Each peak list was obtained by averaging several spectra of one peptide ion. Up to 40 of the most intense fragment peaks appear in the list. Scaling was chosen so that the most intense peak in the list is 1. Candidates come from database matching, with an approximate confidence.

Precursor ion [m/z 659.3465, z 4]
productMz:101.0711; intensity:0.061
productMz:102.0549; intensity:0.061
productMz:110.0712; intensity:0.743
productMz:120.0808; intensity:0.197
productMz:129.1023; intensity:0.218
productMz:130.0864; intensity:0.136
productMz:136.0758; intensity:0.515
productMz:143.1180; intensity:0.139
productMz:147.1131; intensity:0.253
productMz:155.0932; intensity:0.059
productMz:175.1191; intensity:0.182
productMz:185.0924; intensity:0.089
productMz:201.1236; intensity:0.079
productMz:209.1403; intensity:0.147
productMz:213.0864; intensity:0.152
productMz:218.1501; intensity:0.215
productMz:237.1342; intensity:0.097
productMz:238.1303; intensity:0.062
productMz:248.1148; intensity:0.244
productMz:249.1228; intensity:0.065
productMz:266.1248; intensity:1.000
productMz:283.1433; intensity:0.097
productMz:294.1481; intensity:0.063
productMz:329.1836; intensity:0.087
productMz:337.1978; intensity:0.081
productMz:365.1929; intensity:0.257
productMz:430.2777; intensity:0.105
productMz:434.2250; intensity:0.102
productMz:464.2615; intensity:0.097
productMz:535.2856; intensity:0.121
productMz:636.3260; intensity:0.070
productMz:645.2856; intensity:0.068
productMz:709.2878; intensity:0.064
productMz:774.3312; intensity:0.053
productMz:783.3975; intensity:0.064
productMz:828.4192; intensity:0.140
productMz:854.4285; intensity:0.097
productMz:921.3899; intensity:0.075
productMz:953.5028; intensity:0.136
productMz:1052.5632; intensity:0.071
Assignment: GLGHMGIKLAHAMGAHVVAFTTSEAK
Certainty: probable
Other contenders: nothing close
Theoretical neutral mass: 2633.3570 Da
Bond coverage: 9 of 25
Order not shown by the fragments: G1-H4, M5-H16, S23-E24
Fragment annotation:
productMz:101.0711; intensity:0.061; assignment:none
productMz:102.0549; intensity:0.061; assignment:E immonium
productMz:110.0712; intensity:0.743; assignment:H immonium
productMz:120.0808; intensity:0.197; assignment:F immonium
productMz:129.1023; intensity:0.218; assignment:y1-H2O
productMz:130.0864; intensity:0.136; assignment:y1-NH3
productMz:136.0758; intensity:0.515; assignment:none
productMz:143.1180; intensity:0.139; assignment:a2
productMz:147.1131; intensity:0.253; assignment:y1
productMz:155.0932; intensity:0.059; assignment:none
productMz:175.1191; intensity:0.182; assignment:none
productMz:185.0924; intensity:0.089; assignment:none
productMz:201.1236; intensity:0.079; assignment:y2-NH3
productMz:209.1403; intensity:0.147; assignment:internal HV-CO
productMz:213.0864; intensity:0.152; assignment:none
productMz:218.1501; intensity:0.215; assignment:y2
productMz:237.1342; intensity:0.097; assignment:internal HV
productMz:238.1303; intensity:0.062; assignment:none
productMz:248.1148; intensity:0.244; assignment:none
productMz:249.1228; intensity:0.065; assignment:internal FT
productMz:266.1248; intensity:1.000; assignment:internal GAH
productMz:283.1433; intensity:0.097; assignment:none
productMz:294.1481; intensity:0.063; assignment:none
productMz:329.1836; intensity:0.087; assignment:y3-H2O
productMz:337.1978; intensity:0.081; assignment:a4
productMz:365.1929; intensity:0.257; assignment:b4
productMz:430.2777; intensity:0.105; assignment:none
productMz:434.2250; intensity:0.102; assignment:y4
productMz:464.2615; intensity:0.097; assignment:none
productMz:535.2856; intensity:0.121; assignment:none
productMz:636.3260; intensity:0.070; assignment:y6
productMz:645.2856; intensity:0.068; assignment:none
productMz:709.2878; intensity:0.064; assignment:none
productMz:774.3312; intensity:0.053; assignment:none
productMz:783.3975; intensity:0.064; assignment:y7
productMz:828.4192; intensity:0.140; assignment:none
productMz:854.4285; intensity:0.097; assignment:y8
productMz:921.3899; intensity:0.075; assignment:none
productMz:953.5028; intensity:0.136; assignment:y9
productMz:1052.5632; intensity:0.071; assignment:y10

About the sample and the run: Organism(s): Escherichia coli. Acquired with HCD fragmentation.